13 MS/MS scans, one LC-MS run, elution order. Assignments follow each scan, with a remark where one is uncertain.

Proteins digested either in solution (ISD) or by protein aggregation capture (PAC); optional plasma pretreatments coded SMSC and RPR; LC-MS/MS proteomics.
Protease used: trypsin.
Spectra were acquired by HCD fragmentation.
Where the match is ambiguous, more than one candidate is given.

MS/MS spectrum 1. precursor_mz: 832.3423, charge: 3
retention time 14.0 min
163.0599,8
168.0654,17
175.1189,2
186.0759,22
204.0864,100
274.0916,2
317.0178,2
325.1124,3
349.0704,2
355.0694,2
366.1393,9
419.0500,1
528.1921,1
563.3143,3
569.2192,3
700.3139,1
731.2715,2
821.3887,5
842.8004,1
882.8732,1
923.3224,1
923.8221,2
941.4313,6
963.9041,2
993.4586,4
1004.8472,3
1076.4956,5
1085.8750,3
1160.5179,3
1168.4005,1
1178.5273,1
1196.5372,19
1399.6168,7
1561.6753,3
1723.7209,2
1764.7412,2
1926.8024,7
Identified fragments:
| m/z | ion |
|---|---|
| 168.0654 | oxonium HexNAc-2H2O |
| 175.1189 | y1 |
| 186.0759 | oxonium HexNAc-H2O |
| 204.0864 | oxonium HexNAc |
| 366.1393 | oxonium HexHexNAc |
| 528.1921 | oxonium Hex2HexNAc |
| 563.3143 | y5 |
| 700.3139 | Y2^2 |
| 993.4586 | Y0 |
| 1196.5372 | Y1 |
| 1399.6168 | Y2 |
| 1561.6753 | Y3 |
| 1723.7209 | Y4 |
Possible sequences:
#1 N(+1501.56)NSDISSTR (probable, 90%)
Theoretical neutral mass: 2494.0076 Da
Cleavages seen: 2 of 8

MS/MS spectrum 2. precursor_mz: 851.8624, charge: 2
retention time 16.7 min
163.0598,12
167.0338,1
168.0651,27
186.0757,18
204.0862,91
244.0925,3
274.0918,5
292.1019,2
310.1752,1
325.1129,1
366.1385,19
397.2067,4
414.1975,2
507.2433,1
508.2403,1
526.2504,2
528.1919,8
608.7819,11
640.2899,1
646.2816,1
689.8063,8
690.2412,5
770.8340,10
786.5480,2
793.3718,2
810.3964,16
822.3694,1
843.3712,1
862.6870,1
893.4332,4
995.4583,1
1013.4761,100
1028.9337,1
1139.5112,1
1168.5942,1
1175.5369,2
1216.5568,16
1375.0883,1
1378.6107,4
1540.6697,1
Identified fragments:
| m/z | ion |
|---|---|
| 168.0651 | oxonium HexNAc-2H2O |
| 186.0757 | oxonium HexNAc-H2O |
| 204.0862 | oxonium HexNAc |
| 244.0925 | int(NE) |
| 310.1752 | y2 |
| 366.1385 | oxonium HexHexNAc |
| 397.2067 | y3 |
| 414.1975 | b4 |
| 507.2433 | Y1^2 |
| 508.2403 | y4-H2O |
| 526.2504 | y4 |
| 528.1919 | oxonium Hex2HexNAc |
| 608.7819 | Y2^2 |
| 640.2899 | y5 |
| 646.2816 | b6-H2O |
| 689.8063 | Y3^2 |
| 770.8340 | Y4^2 |
| 810.3964 | Y0 |
| 1013.4761 | Y1 |
| 1216.5568 | Y2 |
| 1378.6107 | Y3 |
| 1540.6697 | Y4 |
Possible sequences:
#1 GINESYK plus an N-glycan near 892 Da; its composition is open (probable, 90%)

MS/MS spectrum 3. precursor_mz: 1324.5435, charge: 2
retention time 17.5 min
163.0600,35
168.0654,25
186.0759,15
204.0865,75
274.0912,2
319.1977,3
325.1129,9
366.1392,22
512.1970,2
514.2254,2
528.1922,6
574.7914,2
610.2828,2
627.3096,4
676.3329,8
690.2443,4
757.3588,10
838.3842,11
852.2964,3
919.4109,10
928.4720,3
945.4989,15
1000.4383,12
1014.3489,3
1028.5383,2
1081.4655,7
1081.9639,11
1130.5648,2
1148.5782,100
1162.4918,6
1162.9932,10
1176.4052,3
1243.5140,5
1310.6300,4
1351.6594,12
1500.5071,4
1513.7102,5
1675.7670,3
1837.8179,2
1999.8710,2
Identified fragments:
| m/z | ion |
|---|---|
| 168.0654 | oxonium HexNAc-2H2O |
| 186.0759 | oxonium HexNAc-H2O |
| 204.0865 | oxonium HexNAc |
| 319.1977 | y3 |
| 366.1392 | oxonium HexHexNAc |
| 514.2254 | b5 |
| 528.1922 | oxonium Hex2HexNAc |
| 574.7914 | Y1^2 |
| 610.2828 | b6-NH3 |
| 627.3096 | b6 |
| 676.3329 | Y2^2 |
| 757.3588 | Y3^2 |
| 838.3842 | Y4^2 |
| 919.4109 | Y5^2 |
| 945.4989 | Y0 |
| 1148.5782 | Y1 |
| 1351.6594 | Y2 |
| 1513.7102 | Y3 |
| 1675.7670 | Y4 |
| 1837.8179 | Y5 |
Possible sequences:
#1 DAVNNITAK, glycosylated (about 1703 Da of glycan, composition uncertain) (probable, 90%)

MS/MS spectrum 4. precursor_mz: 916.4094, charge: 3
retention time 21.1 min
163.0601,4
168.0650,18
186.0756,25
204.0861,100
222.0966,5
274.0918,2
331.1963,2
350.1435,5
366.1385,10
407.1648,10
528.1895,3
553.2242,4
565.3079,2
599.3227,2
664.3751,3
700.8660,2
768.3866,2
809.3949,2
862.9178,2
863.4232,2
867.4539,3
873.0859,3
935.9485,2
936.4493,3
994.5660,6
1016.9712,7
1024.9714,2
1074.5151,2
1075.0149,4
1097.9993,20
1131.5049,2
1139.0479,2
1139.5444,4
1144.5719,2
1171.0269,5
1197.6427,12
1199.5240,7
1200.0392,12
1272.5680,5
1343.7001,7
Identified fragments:
| m/z | ion |
|---|---|
| 168.0650 | oxonium HexNAc-2H2O |
| 186.0756 | oxonium HexNAc-H2O |
| 204.0861 | oxonium HexNAc |
| 331.1963 | y3 |
| 366.1385 | oxonium HexHexNAc |
| 528.1895 | oxonium Hex2HexNAc |
| 565.3079 | b5 |
| 599.3227 | Y1^2 |
| 664.3751 | b6 |
| 700.8660 | Y2^2 |
| 862.9178 | Y4^2 |
| 863.4232 | Y4^2 13C |
| 994.5660 | Y0 |
| 1197.6427 | Y1 |
| 1343.7001 | Y1+Fuc |
Possible sequences:
#1 NVTLHVPSK plus an N-glycan near 1753 Da; its composition is open (probable, 90%)

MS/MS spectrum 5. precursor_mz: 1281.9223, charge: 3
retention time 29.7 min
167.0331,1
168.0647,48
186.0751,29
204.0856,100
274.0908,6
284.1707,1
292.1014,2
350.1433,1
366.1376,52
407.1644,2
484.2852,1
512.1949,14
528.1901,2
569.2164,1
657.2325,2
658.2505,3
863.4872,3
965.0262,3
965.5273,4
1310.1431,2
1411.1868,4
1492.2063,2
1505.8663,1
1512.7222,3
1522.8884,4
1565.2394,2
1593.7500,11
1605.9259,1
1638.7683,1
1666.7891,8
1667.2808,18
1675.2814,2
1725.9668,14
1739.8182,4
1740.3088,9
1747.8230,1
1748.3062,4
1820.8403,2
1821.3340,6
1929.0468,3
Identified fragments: no assignments
Possible sequences: no peptide assigned

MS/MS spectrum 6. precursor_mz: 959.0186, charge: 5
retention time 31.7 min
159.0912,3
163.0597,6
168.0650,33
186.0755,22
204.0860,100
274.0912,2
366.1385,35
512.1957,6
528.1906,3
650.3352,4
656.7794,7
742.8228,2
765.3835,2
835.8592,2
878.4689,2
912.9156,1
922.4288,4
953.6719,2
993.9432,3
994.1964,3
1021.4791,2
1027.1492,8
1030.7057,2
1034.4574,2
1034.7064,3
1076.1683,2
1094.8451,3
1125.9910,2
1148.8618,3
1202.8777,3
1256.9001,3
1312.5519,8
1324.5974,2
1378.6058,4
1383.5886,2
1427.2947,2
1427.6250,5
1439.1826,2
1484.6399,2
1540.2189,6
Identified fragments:
| m/z | ion |
|---|---|
| 159.0912 | immonium W |
| 168.0650 | oxonium HexNAc-2H2O |
| 186.0755 | oxonium HexNAc-H2O |
| 204.0860 | oxonium HexNAc |
| 366.1385 | oxonium HexHexNAc |
| 512.1957 | oxonium HexHexNAcFuc |
| 528.1906 | oxonium Hex2HexNAc |
| 650.3352 | y6 |
| 656.7794 | y12^2 |
| 742.8228 | y14^2 |
| 765.3835 | b8 |
| 835.8592 | y15^2 |
| 878.4689 | b9 |
| 1027.1492 | Y1^3 |
| 1094.8451 | Y2^3 |
| 1148.8618 | Y3^3 |
| 1202.8777 | Y4^3 |
| 1256.9001 | Y5^3 |
| 1312.5519 | y12 |
| 1383.5886 | y13 |
| 1484.6399 | y14 |
| 1540.2189 | Y1^2 |
Possible sequences:
#1 AEIHGGSLINLTWTAPGDDYDHGTAHK plus an N-glycan near 1915 Da; its composition is open (probable, 90%)

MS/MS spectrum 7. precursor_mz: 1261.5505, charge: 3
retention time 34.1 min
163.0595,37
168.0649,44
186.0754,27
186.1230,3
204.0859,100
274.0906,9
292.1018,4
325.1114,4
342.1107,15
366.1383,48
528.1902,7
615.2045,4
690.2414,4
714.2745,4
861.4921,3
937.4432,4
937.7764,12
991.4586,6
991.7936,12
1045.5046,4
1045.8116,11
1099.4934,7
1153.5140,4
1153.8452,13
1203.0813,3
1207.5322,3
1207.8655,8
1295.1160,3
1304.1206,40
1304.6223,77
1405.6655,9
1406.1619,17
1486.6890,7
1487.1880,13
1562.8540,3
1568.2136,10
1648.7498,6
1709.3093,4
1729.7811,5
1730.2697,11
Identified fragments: no assignments
Possible sequences: no peptide assigned

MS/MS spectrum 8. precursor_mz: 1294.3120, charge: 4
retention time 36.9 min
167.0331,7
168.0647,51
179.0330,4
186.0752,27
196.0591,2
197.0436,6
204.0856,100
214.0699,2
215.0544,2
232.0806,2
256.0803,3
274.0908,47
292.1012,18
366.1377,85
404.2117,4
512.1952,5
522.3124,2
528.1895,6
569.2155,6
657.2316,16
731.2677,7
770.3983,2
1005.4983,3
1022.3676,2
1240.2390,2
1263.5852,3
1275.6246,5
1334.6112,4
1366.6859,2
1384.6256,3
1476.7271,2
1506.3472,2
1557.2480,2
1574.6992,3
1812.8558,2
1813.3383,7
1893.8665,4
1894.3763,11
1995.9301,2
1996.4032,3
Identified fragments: no assignments
Possible sequences: unidentified

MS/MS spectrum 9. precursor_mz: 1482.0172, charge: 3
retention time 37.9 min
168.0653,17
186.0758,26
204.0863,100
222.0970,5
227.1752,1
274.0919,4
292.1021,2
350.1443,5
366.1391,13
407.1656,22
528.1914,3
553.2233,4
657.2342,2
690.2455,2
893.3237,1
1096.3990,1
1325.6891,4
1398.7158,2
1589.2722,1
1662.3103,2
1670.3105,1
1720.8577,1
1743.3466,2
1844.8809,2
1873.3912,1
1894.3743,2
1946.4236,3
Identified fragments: no assignments
Possible sequences: none found

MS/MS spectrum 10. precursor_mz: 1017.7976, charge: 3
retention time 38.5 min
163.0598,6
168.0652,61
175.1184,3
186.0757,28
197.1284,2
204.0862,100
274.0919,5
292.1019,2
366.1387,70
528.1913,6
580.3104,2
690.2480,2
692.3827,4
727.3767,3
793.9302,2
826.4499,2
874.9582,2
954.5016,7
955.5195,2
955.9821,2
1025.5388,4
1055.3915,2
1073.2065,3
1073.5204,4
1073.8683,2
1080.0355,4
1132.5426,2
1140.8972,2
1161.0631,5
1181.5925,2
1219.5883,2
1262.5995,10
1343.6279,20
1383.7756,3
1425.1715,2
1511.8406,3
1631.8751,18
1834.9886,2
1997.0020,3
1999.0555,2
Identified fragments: no assignments
Possible sequences: unassigned

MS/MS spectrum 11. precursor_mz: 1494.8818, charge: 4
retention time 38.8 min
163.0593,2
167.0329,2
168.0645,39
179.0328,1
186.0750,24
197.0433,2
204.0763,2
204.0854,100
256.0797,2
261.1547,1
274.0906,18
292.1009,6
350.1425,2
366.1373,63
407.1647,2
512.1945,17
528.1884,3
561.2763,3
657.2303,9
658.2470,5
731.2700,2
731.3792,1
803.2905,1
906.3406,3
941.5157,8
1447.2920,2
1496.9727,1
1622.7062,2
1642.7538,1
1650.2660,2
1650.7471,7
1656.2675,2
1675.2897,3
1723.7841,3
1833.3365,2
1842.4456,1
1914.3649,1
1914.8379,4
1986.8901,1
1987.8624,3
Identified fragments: no assignments
Possible sequences: not identified

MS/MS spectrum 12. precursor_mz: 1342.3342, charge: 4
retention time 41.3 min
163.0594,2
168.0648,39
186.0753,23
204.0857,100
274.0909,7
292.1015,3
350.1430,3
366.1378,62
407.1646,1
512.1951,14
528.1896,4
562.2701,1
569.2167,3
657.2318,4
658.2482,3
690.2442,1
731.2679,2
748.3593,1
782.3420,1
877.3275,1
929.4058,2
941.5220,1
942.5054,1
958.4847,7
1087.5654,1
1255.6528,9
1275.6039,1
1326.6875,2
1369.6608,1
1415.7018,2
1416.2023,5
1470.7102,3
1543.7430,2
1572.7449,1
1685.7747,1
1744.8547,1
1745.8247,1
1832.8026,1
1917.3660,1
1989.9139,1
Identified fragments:
| m/z | ion |
|---|---|
| 168.0648 | oxonium HexNAc-2H2O |
| 186.0753 | oxonium HexNAc-H2O |
| 204.0857 | oxonium HexNAc |
| 274.0909 | oxonium NeuAc-H2O |
| 292.1015 | oxonium NeuAc |
| 366.1378 | oxonium HexHexNAc |
| 512.1951 | oxonium HexHexNAcFuc |
| 528.1896 | oxonium Hex2HexNAc |
| 562.2701 | y5 |
| 657.2318 | oxonium HexHexNAcNeuAc |
| 782.3420 | b7 |
| 929.4058 | b8 |
| 958.4847 | y8 |
| 1255.6528 | y11 |
| 1326.6875 | y12 |
| 1470.7102 | Y1^2 |
| 1543.7430 | Y1+Fuc^2 |
Possible sequences:
#1 NPNNDQVFPN(+2627.95)GTLAPSIPIWGGSWR at M+1 (probable, 90%)
Theoretical neutral mass: 5364.2874 Da
Cleavages seen: 6 of 24

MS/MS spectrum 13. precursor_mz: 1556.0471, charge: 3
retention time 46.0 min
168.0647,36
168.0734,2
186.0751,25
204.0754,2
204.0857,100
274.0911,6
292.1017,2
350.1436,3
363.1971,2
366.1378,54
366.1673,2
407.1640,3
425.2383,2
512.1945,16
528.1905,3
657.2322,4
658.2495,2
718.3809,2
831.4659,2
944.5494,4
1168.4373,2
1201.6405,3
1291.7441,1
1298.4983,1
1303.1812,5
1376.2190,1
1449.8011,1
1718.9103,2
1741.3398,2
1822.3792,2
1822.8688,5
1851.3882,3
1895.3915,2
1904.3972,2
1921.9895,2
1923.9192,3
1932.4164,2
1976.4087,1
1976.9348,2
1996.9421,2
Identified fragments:
| m/z | ion |
|---|---|
| 168.0647 | oxonium HexNAc-2H2O |
| 186.0751 | oxonium HexNAc-H2O |
| 204.0857 | oxonium HexNAc |
| 274.0911 | oxonium NeuAc-H2O |
| 292.1017 | oxonium NeuAc |
| 363.1971 | y3 |
| 366.1378 | oxonium HexHexNAc |
| 512.1945 | oxonium HexHexNAcFuc |
| 528.1905 | oxonium Hex2HexNAc |
| 657.2322 | oxonium HexHexNAcNeuAc |
| 718.3809 | y6 |
| 831.4659 | y7 |
| 944.5494 | y8 |
| 1201.6405 | Y0^2 |
| 1291.7441 | y11 |
| 1303.1812 | Y1^2 |
| 1376.2190 | Y1+Fuc^2 |
| 1449.8011 | y13 |
Possible sequences:
#1 LSLLEEPGN(+2262.81)GTFTVILNQLTSR at M+1 (probable, 90%)
Theoretical neutral mass: 4664.0996 Da
Cleavages seen: 6 of 21